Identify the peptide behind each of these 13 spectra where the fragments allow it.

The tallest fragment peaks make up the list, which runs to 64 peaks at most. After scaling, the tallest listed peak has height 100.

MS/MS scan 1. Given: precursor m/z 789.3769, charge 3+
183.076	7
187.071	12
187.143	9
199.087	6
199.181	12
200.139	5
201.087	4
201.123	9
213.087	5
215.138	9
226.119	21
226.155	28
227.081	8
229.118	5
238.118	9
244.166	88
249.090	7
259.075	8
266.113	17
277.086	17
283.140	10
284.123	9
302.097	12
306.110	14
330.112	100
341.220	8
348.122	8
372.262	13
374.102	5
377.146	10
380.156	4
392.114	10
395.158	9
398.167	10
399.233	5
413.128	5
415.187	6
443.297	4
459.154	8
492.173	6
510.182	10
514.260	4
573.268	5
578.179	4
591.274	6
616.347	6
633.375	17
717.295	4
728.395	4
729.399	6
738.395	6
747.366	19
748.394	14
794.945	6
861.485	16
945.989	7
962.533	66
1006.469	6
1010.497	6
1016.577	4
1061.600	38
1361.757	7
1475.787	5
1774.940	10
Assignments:
y2 +PK 244.166
y3 +K 372.262
y4 +A 443.297
y5 +W[Trp->Kynurenin] 633.375
y6 +D 748.394
y7 +L 861.485
y8 +T 962.533
y9 +V 1061.600
y13 1475.787
y13++ 738.395
y14++ +I 794.945
y16 +GE 1774.940
b2 +EA 201.087
b3 +M[Oxidation] 348.122
y2-H2O 226.155
y5-NH3 616.347
y13-H2O++ 729.399
b2-H2O 183.076
b3-CH4SO 284.123
b3-H2O 330.112
b4-H2O 459.154
int GE 187.071
int TL-CO 187.143
int AK 200.139
int VT 201.123
int TL 215.138
int ID 229.118
int M[Oxidation]E-CO 249.090
int M[Oxidation]E-H2O 259.075
int M[Oxidation]E 277.086
int EDG 302.097
int DW[Trp->Kynurenin] 306.110
int M[Oxidation]ED-H2O 374.102
int DW[Trp->Kynurenin]A 377.146
int M[Oxidation]ED 392.114
int GNKV 399.233
Candidate sequences:
- EAM[Oxidation]EDGEIDGNKVTLDW[Trp->Kynurenin]AKPK (90%)
Precursor error: -0.8 ppm

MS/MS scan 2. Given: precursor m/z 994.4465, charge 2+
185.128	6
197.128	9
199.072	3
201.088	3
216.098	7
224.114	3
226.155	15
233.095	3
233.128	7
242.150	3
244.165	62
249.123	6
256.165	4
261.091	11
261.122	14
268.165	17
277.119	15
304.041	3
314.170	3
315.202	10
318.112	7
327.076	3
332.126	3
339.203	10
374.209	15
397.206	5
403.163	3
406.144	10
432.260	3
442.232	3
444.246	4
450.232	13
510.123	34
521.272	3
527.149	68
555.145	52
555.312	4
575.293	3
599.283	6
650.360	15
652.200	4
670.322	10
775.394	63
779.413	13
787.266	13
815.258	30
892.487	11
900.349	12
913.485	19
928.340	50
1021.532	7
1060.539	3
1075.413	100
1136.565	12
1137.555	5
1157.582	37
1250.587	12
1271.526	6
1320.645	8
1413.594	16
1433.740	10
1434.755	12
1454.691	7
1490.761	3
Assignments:
y2 +PK 244.165
y3 +A 315.202
y4 +E 444.246
y5 +M 575.293
y9 913.485
y10 +F 1060.539
y13 +PYL 1433.740
b2 +C[Pyro-carbamidomethyl]C[Carbamidomethyl] 304.041
b4 +NH 555.145
b5 +P 652.200
b6 +Y 815.258
b7 +L 928.340
b8 +F 1075.413
b10 +PV 1271.526
b12 +AA 1413.594
y2-H2O 226.155
a4 527.149
a6 787.266
a7 900.349
int VAA 242.150
int PVA 268.165
int AME 332.126
int PVAA 339.203
int PYL 374.209
int AAME 403.163
int PYLF 521.272
int PVAAME 599.283
y13 isotope 1434.755
Candidate sequences:
- C[Pyro-carbamidomethyl]C[Carbamidomethyl]NHPYLFPVAAMEAPK (90%)
Precursor error: -0.3 ppm

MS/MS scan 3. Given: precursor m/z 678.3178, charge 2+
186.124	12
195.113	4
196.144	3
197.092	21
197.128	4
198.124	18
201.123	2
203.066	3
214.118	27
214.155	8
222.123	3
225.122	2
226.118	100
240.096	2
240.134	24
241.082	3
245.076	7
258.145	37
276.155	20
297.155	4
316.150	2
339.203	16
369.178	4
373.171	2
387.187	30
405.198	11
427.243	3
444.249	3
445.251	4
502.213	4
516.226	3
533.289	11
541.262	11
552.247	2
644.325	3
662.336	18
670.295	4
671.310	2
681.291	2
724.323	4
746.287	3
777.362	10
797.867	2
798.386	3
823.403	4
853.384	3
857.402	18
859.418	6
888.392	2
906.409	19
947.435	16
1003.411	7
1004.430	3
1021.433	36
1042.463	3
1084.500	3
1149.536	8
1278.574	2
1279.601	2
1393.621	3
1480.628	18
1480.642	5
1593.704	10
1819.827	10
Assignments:
y2 +EK 276.155
y8 947.435
y9 +H 1084.500
b7 724.323
b8 +V 823.403
y2-H2O 258.145
y3-NH3 387.187
y4-NH3 516.226
Candidate sequences:
- GTIHGEEVEQEK (40%)

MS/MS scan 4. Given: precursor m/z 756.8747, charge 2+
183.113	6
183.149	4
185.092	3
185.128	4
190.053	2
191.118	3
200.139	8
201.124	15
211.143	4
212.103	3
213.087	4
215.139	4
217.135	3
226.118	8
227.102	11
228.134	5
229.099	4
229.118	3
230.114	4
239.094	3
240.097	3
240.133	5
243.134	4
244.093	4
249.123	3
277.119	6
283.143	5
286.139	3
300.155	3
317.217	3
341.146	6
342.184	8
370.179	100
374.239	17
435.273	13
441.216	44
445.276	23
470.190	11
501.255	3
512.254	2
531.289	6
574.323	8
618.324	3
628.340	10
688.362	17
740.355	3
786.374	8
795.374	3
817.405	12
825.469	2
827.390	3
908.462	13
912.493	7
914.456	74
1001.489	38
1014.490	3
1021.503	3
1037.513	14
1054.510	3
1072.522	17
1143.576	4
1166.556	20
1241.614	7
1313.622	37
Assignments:
y3 +GLK 317.217
y4 +G 374.239
y5 +A 445.276
y6 +E 574.323
y7 +N 688.362
y8 +E 817.405
y9 +P 914.456
y10 +S 1001.489
y11 +A 1072.522
b3 +C[Pyro-carbamidomethyl]LL 370.179
b4 +A 441.216
b5 +A 512.254
y11-H2O 1054.510
a2 229.099
a3 342.184
int SP 185.092
int LA 185.128
int AAS-H2O 212.103
int PE 227.102
int GGL 228.134
int AAS 230.114
int EN 244.093
int PEN 341.146
int PENE 470.190
Candidate sequences:
- C[Pyro-carbamidomethyl]LLAASPENEAGGLK (70%)

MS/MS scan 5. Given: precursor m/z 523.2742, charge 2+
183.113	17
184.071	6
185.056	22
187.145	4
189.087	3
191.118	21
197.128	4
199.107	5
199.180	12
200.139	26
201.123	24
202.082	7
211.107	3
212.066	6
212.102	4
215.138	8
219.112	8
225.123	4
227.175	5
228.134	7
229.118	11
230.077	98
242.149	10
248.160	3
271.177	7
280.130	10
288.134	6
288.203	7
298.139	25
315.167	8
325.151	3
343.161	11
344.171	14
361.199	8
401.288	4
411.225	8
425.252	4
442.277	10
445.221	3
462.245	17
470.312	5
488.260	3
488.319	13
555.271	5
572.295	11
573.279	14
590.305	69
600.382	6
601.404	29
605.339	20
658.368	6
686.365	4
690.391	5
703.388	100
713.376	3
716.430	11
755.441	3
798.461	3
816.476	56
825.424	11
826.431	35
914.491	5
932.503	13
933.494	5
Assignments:
y2 +WR 361.199
y3 +T 462.245
y4 +Q 590.305
y5 +I 703.388
y6 +I 816.476
b2 +N[Deamidated]N 230.077
b3 +I 343.161
y2-NH3 344.171
y3-NH3 445.221
y4-H2O 572.295
y4-NH3 573.279
y5-NH3 686.365
y6-H2O 798.461
b2-H2O 212.066
b3-H2O 325.151
a2 202.082
a3 315.167
int II-CO 199.180
int NI-CO 200.139
int II 227.175
int NI 228.134
int IQ 242.149
int TW 288.134
Candidate sequences:
- N[Deamidated]NIIQTWR (55%)
- NN[Deamidated]IIQTWR (45%)
The fragments leave the site open.

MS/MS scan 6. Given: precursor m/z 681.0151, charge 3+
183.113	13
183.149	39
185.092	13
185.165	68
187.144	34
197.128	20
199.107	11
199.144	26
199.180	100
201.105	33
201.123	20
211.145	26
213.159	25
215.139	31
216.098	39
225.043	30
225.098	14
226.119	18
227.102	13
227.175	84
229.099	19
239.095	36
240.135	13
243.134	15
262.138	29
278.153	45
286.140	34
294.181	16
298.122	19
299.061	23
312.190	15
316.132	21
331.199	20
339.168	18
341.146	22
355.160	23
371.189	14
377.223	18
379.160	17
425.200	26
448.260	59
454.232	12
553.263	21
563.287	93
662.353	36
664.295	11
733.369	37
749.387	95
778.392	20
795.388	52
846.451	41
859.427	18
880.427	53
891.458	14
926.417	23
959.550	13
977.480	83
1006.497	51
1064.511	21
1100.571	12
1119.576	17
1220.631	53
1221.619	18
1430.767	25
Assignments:
y2 +MK 278.153
y3 +V 377.223
y4 +A 448.260
y5 +N[Deamidated] 563.287
y6 +V 662.353
y7 +S 749.387
y8 +M 880.427
y9 +P 977.480
y10 +S 1064.511
b2 +VV 199.144
int VN[Deamidated]A 286.140
int SPM-H2O 298.122
int SPM 316.132
int SQY 379.160
Candidate sequences:
- VVSQYSSLLSPMSVN[Deamidated]AVMK (99%)
Precursor error: -1.8 ppm

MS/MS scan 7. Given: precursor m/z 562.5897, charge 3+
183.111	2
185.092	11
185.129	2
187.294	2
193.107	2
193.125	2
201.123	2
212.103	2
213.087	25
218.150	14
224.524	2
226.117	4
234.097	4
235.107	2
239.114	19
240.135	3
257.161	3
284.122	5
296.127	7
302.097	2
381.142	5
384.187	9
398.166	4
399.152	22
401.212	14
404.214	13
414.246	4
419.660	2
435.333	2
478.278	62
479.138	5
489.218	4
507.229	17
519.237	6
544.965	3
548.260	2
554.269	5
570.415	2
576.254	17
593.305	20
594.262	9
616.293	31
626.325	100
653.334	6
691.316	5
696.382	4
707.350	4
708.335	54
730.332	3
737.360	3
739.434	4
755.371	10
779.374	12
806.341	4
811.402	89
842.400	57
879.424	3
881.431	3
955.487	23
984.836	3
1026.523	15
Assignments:
y4 478.278
y5 +D 593.305
y6 +N[Deamidated] 708.335
y7 +A 779.374
b2 +HT 239.114
b5 +GPN 507.229
b6 +S 594.262
b7 +P 691.316
b8 +D 806.341
y2-NH3 257.161
b5-H2O 489.218
b6-H2O 576.254
int AN[Deamidated]D 302.097
Candidate sequences:
- HTGPNSPDTAN[Deamidated]DGFVR (90%)
Precursor error: +1.9 ppm

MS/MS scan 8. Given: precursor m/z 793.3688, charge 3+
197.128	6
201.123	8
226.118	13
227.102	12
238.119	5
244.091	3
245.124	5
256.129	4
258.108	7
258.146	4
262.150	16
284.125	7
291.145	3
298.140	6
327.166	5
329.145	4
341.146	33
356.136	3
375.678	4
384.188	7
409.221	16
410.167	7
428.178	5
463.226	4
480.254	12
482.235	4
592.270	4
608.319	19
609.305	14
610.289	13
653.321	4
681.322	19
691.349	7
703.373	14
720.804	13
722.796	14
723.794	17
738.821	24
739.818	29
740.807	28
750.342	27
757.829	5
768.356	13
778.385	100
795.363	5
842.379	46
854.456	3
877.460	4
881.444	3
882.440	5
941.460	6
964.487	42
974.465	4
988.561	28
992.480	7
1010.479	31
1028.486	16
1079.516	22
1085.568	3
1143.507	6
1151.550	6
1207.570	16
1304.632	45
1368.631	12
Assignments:
y2 +SR 262.150
y3 +F 409.221
y4 +A 480.254
y5 +Q 608.319
y7 +SM[Oxidation] 842.379
y8 +V 941.460
y9 +S 1028.486
y10 +D 1143.507
y13 +PGA 1368.631
b3 +PTG 256.129
b4 +A 327.166
b5 +G 384.188
b7 +PE 610.289
b8 +A 681.322
b9 +S 768.356
b10 +L 881.444
b11 +E 1010.479
y2-NH3 245.124
y6-CH4SO 691.349
y7-CH4SO 778.385
y8-CH4SO 877.460
y9-CH4SO 964.487
y10-CH4SO 1079.516
y12-CH4SO 1207.570
y13-CH4SO 1304.632
b3-H2O 238.119
b6-H2O 463.226
b7-H2O 592.270
b9-H2O 750.342
b11-H2O 992.480
int AGP 226.118
int GAD 244.091
int GPE 284.125
int PEA 298.140
int PGAD 341.146
int PGADS 428.178
Candidate sequences:
- PTGAGPEASLEPGADSVSM[Oxidation]QAFSR (99%)
Precursor error: -0.4 ppm | Peptide ends: one end was not made by the enzyme

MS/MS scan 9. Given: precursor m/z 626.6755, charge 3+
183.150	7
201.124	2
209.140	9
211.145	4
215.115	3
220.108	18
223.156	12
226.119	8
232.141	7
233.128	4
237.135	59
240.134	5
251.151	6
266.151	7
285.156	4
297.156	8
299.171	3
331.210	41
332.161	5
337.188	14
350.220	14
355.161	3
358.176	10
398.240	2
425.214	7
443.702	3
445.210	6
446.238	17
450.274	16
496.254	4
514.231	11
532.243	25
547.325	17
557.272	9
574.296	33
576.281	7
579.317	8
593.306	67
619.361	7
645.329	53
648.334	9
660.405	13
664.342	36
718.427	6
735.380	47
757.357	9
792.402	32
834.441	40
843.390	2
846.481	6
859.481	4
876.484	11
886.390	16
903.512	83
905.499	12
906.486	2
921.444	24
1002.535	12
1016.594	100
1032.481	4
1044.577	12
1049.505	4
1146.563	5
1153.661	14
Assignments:
y3 +YSR 425.214
y4 +A 496.254
y5 +P 593.306
y5++ 297.156
y6 +A 664.342
y7 +A 735.380
y8 +V 834.441
y9 +A 905.499
y10 +P 1002.535
b2 +PL 211.145
b6 547.325
b7 +I 660.405
b9 +ES 876.484
b11 +PA 1044.577
y5-NH3 576.281
a2 183.150
int PAA 240.134
int PPA 266.151
int PAY 332.161
int PPAA 337.188
int PPAAI 450.274
int PPAAIE 579.317
Candidate sequences:
- PLPPAAIESPAVAAPAYSR (99%)
Precursor error: -0.0 ppm

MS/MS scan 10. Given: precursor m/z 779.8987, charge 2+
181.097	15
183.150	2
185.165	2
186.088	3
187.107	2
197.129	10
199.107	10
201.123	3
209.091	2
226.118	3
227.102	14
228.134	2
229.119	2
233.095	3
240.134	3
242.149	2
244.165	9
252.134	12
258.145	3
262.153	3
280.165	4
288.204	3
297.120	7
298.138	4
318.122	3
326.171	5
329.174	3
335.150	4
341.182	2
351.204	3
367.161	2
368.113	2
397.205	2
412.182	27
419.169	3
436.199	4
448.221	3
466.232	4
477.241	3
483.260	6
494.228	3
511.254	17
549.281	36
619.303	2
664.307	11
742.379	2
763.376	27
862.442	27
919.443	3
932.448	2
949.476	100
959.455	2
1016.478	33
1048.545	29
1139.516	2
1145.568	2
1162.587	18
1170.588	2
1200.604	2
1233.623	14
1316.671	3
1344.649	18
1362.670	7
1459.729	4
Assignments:
y2 +C[Carbamidomethyl]R 335.150
y3 +T 436.199
y4 +L 549.281
y5 +D 664.307
y6 +V 763.376
y7 +V 862.442
y8 +S 949.476
y9 +V 1048.545
y10 +N 1162.587
y11 +A 1233.623
y12 +T[Formyl] 1362.670
y13 +P 1459.729
b2 +VP 197.129
b3 +T[Formyl] 326.171
b4 +A 397.205
b5 +N 511.254
y2-NH3 318.122
y3-NH3 419.169
y8-NH3 932.448
y8-H2O++ 466.232
y10-NH3 1145.568
y12-H2O 1344.649
b5-NH3 494.228
a5 483.260
int AN 186.088
int VS 187.107
int PT[Formyl]-CO 199.107
int DL-CO 201.123
int PT[Formyl]-H2O 209.091
int PT[Formyl] 227.102
int DL 229.119
int PT[Formyl]A 298.138
int PT[Formyl]AN 412.182
Candidate sequences:
- VPT[Formyl]ANVSVVDLTC[Carbamidomethyl]R (90%)
Precursor error: +0.5 ppm

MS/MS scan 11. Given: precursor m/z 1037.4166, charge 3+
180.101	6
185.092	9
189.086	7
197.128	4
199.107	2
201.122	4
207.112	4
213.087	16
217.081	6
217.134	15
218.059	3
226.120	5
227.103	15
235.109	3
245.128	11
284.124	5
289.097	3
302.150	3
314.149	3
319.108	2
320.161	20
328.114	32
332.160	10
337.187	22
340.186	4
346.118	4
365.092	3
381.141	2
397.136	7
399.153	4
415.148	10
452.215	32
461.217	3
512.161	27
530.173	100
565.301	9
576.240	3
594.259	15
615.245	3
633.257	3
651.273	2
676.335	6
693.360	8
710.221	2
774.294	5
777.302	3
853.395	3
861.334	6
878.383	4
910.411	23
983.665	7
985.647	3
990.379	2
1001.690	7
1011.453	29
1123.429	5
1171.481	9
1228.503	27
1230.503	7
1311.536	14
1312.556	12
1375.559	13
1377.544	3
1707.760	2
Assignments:
y2 +W[Trp->Kynurenin]K 337.187
y3 +D 452.215
y4 +I 565.301
y5 +Q 693.360
y6 +C[Carbamidomethyl] 853.395
y7 +G 910.411
y8 +T 1011.453
y9 +C[Carbamidomethyl] 1171.481
y10 +G 1228.503
y11 +M[Oxidation] 1375.559
b2 +SE 217.081
b9 990.379
y2-NH3 320.161
y5-NH3 676.335
y15-CH4SO 1707.760
a2 189.086
int GPE 284.124
int PFS-H2O 314.149
int GC[Carbamidomethyl]T 319.108
int PDD 328.114
int PFS 332.160
int PEI 340.186
int GC[Carbamidomethyl]Q 346.118
int DGPE 399.153
int PDDS 415.148
int PDDSD 530.173
int PFSFD 594.259
Candidate sequences:
- SEPDDSDPFSFDGPEIM[Oxidation]GC[Carbamidomethyl]TGC[Carbamidomethyl]QIDW[Trp->Kynurenin]K (40%)

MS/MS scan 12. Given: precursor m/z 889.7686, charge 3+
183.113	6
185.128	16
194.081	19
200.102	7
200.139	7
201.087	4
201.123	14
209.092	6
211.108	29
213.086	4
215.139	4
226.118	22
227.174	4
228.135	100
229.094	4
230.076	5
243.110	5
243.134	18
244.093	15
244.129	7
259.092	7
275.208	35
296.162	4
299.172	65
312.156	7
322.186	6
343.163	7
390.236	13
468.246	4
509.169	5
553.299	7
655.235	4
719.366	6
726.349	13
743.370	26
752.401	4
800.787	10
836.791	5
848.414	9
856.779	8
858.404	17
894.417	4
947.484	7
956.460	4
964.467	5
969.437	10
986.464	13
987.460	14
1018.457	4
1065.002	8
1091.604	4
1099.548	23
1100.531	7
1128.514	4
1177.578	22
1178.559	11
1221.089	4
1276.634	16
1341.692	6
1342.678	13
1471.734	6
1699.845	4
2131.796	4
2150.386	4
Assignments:
y2 +KK 275.208
y3 +D 390.236
y4 +Y 553.299
y5 +W[Trp->Kynurenin] 743.370
y6 +D 858.404
y7 +Q 986.464
y8 +I 1099.548
y10 +NK 1341.692
y18++ 1128.514
b2 +VQ 228.135
b3 +A 299.172
y5-NH3 726.349
y7-NH3 969.437
b2-NH3 211.108
a2 200.139
int AL 185.128
int QA 200.102
int EA 201.087
int LE-CO 215.139
int NN 229.094
int ND 230.076
int LE 243.134
int EN 244.093
int DK 244.129
int EE 259.092
int NDL 343.163
y7 isotope 987.460
Candidate sequences:
- VQALEEANNDLENKIQDW[Trp->Kynurenin]YDKK (90%)
Precursor error: +0.6 ppm

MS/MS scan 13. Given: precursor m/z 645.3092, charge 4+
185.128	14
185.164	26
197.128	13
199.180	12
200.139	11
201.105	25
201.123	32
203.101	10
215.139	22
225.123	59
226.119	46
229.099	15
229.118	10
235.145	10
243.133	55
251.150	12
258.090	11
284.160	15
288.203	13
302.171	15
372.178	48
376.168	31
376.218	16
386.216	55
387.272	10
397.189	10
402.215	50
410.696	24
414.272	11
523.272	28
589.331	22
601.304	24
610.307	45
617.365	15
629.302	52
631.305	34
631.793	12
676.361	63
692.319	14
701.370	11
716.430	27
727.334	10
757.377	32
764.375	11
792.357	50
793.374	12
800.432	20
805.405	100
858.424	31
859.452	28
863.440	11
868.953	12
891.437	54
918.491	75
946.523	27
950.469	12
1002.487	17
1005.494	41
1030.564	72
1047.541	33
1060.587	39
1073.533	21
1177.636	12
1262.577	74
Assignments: nothing assigned
Candidate sequences: unknown

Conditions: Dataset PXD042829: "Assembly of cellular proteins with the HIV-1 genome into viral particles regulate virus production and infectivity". The sample analysed here came from Homo sapiens. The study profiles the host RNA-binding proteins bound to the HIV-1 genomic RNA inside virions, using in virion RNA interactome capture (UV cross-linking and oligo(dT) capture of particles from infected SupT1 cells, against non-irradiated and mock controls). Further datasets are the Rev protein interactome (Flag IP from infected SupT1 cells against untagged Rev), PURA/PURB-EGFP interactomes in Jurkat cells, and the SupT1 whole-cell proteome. Enzyme used for proteolysis: trypsin. Spectra from Q Exactive. These are deconvoluted peaks, so an ion of higher charge, the precursor included, can appear at its 1+ m/z.